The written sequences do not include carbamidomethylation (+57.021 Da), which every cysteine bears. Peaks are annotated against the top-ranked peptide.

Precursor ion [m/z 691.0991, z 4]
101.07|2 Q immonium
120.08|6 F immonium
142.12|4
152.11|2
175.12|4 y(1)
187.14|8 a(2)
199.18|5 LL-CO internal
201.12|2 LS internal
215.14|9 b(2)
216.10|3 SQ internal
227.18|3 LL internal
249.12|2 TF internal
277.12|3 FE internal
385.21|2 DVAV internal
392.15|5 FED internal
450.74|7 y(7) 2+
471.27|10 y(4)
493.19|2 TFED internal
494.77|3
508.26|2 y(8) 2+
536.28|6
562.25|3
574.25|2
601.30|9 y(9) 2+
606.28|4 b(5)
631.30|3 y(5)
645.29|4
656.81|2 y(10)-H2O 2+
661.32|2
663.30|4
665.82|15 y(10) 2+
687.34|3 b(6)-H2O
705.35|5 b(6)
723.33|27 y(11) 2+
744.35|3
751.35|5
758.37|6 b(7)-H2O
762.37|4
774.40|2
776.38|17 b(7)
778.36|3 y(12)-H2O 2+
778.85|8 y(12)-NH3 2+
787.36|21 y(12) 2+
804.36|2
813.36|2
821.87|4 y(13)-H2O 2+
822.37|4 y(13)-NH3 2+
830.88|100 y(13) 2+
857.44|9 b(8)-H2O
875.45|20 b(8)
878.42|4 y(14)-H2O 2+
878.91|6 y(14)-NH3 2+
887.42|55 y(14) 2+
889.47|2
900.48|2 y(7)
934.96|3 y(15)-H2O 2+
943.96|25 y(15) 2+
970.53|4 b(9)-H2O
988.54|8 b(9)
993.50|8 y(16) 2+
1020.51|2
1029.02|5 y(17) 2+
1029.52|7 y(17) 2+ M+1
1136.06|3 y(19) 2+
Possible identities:
1) LTFEDVAVLLSQDEWDRLCPAQR (99%)
Mods: only the fixed ones; Mass error: +4.8 ppm; Bond coverage: 17 of 22; Protein's organism: Homo sapiens; Order not shown by the fragments: L1-T2, F3-E4, R17-L18, P20-Q22

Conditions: This sample is of Homo sapiens origin. Conditions of this sample: strain: U2OS; material: cells; method: Q Exactive HF. Cleaved with trypsin. Dissociation method: HCD.